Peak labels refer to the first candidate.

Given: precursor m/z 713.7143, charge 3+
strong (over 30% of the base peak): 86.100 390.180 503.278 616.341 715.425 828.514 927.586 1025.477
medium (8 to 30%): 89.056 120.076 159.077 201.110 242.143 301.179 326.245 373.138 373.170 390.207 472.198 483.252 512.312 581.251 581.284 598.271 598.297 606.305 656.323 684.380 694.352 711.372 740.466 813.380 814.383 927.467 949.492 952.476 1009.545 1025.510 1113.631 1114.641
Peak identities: 503.278 y4, 715.425 y6, 828.514 y7, 927.586 y8, 598.297 b5, 711.372 b6, 1025.510 b9, 373.170 y3-NH3, 694.352 b6-NH3, 326.245 int. LVL
Sequences that fit:
  LQQNNIQGEWVLVLLNEK picked at isotope +1 (prob. 90%)
Modifications: none | Monoisotopic mass: 2137.1532 Da | Intensity explained: 39% | Backbone bonds with an ion: 7 of 17

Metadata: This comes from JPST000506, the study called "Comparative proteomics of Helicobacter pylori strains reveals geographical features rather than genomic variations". Recorded for this sample: organism: Helicobacter pylori. Cleaved with trypsin.